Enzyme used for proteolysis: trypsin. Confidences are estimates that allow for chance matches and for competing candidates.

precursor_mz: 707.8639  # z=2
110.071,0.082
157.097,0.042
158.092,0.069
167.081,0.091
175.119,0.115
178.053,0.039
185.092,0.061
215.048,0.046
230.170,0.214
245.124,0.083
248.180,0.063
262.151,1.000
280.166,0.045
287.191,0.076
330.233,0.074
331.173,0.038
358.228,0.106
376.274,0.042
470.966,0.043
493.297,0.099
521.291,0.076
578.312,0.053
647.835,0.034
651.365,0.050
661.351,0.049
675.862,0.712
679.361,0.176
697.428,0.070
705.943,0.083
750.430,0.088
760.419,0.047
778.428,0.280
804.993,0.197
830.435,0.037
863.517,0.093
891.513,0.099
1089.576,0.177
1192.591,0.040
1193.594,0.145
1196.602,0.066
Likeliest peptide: [+229.1629]-GAYGTVIM[+15.9949]DSR (very strong, 99%)
Modified residues: a TMT 6/10/11-plex tag on the N-terminus and oxidation on M8 | Error: +0.5 ppm | Cleavages seen: 9 of 10 | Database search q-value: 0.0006
Assignments: y1 +R (175.119); y2 +S (262.151); b1 +[+229.1629]-G (287.191); b2 +A (358.228); b3 +Y (521.291); b4 +G (578.312); b5 +T (679.361); b6 +V (778.428); b7 +I (891.513); y1-NH3 (158.092); y2-NH3 (245.124); y8-CH4SO (830.435); b5-H2O (661.351); b6-H2O (760.419); b9-CH4SO (1089.576); a2 (330.233); a3 (493.297); a5 (651.365); a6 (750.430); a7 (863.517); p-CH4SO++ (675.862); cleaved tag (230.170)